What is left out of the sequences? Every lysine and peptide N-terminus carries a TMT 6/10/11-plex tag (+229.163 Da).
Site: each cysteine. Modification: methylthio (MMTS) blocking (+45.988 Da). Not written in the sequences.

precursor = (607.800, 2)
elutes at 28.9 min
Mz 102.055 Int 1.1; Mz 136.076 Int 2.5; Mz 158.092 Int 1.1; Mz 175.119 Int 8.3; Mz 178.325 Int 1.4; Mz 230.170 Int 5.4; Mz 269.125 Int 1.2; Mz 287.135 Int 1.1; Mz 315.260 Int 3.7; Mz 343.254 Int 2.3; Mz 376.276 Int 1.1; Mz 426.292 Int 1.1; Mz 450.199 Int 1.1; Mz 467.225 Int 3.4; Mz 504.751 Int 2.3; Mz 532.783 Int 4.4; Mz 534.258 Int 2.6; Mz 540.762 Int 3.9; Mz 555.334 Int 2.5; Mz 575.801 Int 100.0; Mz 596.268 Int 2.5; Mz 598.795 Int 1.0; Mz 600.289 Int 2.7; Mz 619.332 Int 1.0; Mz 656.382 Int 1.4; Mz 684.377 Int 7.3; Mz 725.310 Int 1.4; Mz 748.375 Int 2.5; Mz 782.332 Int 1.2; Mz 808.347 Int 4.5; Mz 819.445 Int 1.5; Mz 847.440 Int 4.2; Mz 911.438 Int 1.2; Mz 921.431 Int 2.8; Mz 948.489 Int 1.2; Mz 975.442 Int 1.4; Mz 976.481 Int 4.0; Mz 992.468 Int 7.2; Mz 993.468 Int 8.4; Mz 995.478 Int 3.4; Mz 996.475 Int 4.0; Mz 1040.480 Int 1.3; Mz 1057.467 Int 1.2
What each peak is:
y1 +R: 175.12
y3 +YE: 467.23
y4 +E: 596.27
y5 +E: 725.31
b1 +L: 343.25
b3 +M(ox)E: 619.33
b4 +E: 748.38
b5 +Y: 911.44
b6 +E: 1040.48
y1-NH3: 158.09
y2-NH3: 287.14
y3-NH3: 450.20
y6-CH4SO: 808.35
b2-CH4SO: 426.29
b3-CH4SO: 555.33
b4-CH4SO: 684.38
b5-CH4SO: 847.44
b6-CH4SO: 976.48
a1: 315.26
parent-CH4SO++: 575.80
parent-H2O++: 598.80
imm(E): 102.06
imm(Y): 136.08
tag ion: 230.17
Suggested sequence: LM(ox)EEYER
Chance of being right: 99%
Backbone bonds with an ion: 6 of 6
Source protein: Alpha-actinin-2 (Actn2, Q9JI91)
Location: 282-288
Neutral mass: 1213.585 Da
Residues whose order the peaks leave open: none

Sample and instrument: The sample analysed here came from Mus musculus. Sample details: strain: C57BL/6J; material: quadriceps muscle; extract: TiO2 phosphopeptide enrichment (acetyl-lysine flow-through); sex: male; mixed groups: young, aged, aged + Corylin, pooled reference. Enzyme: trypsin. Source instrument: Orbitrap Fusion Lumos.